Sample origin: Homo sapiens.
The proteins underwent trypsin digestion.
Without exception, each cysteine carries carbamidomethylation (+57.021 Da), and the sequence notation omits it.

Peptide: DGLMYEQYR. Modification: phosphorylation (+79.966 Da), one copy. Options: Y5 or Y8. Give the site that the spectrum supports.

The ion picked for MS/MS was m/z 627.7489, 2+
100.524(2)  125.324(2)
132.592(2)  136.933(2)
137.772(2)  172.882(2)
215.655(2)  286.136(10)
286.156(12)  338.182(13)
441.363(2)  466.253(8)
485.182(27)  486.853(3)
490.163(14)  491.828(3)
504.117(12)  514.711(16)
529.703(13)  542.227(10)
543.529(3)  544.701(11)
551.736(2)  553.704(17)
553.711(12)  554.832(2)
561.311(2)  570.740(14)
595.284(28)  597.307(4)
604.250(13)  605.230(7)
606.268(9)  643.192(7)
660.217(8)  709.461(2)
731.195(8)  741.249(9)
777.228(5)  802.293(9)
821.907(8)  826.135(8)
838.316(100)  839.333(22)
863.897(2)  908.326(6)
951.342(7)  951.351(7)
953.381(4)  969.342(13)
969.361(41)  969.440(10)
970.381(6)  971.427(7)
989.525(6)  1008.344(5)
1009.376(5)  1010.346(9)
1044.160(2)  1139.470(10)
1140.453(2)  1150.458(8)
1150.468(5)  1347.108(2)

It is on Y5, making the peptide DGLMY[+79.9663]EQYR. Checked against y2 at 338.182, y4 at 595.284 and b5 at 660.217: Y5 fits, no fit for Y8.

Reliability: 99%
Fragment matches:
b3: 286.136
y2: 338.182
y6²⁺: 485.182
y4: 595.284
b5: 660.217
y5: 838.316
y6-H2O: 951.342
y6: 969.361
y8: 1139.470